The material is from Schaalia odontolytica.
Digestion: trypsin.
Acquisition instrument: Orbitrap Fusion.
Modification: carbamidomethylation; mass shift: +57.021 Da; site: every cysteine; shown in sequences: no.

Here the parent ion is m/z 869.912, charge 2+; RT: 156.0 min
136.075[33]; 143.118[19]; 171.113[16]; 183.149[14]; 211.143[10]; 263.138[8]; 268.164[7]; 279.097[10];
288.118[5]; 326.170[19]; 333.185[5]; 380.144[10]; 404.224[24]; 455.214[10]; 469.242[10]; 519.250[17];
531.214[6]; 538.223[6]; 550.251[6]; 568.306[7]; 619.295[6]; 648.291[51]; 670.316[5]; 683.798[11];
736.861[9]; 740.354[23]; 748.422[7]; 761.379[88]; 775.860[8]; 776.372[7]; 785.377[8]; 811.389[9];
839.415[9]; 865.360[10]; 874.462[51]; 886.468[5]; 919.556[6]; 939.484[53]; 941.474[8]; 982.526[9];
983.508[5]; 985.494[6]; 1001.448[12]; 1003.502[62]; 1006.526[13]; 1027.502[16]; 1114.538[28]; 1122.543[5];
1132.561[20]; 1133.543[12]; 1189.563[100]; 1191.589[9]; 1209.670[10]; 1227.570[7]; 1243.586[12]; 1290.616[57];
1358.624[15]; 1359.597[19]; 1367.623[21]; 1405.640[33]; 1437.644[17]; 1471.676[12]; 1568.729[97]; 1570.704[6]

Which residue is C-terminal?
Arginine, R.

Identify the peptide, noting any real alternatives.
AVYDTGEEIIEDATGR - 99%

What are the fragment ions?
{"1189.563": "y11", "1568.729": "y14", "761.379": "y7", "1003.502": "y9", "1290.616": "y12", "874.462": "y8", "648.291": "y6", "136.075": "imm(Y)", "1405.640": "y13", "1114.538": "y10-H2O", "404.224": "y4", "1132.561": "y10", "143.118": "a2", "519.250": "y5", "171.113": "b2", "380.144": "int YDT", "279.097": "int YD", "865.360": "b8", "263.138": "int VY", "775.860": "y14-H2O++", "985.494": "y9-H2O", "550.251": "b5", "333.185": "y3", "288.118": "int TGE"}

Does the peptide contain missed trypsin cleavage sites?
No site was missed.